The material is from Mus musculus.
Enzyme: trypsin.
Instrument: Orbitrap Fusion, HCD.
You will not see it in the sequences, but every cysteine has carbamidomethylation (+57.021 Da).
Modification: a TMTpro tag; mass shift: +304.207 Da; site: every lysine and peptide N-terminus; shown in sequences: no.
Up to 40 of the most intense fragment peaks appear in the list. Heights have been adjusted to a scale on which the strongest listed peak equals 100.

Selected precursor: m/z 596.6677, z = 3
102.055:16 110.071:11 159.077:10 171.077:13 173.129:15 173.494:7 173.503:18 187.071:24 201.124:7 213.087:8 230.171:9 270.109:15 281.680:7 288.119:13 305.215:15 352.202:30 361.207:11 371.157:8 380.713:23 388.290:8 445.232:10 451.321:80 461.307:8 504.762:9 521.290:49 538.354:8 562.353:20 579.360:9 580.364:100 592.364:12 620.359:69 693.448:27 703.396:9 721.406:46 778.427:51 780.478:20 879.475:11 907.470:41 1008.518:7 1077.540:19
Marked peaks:
- 451.321: y1
- 580.364: y2
- 693.448: y3
- 780.478: y4
- 521.290: b2
- 620.359: b3
- 721.406: b4
- 778.427: b5
- 907.470: b6
- 1008.518: b7
- 562.353: y2-H2O
- 281.680: y2-H2O++
- 703.396: b4-H2O
- 1077.540: b8-H2O
- 592.364: a3
- 879.475: a6
- 159.077: internal-TG
- 173.129: internal-VT-CO
- 187.071: internal-GE
- 201.124: internal-VT
- 270.109: internal-TGE-H2O
- 288.119: internal-TGE
- 102.055: imm(E)
- 305.215: tag ion
Ranked matches:
1. SEVTGETSLEK - 0.99
Modifications: only the fixed ones
Formula: C64[13C]14H132N14[15N]4O28
Theoretical neutral mass: 1786.9810 Da
Error: +0.2 ppm
Matched intensity: 78%
Backbone bonds with an ion: 9 of 10
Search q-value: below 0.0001
Residues the ladder does not order: S1-E2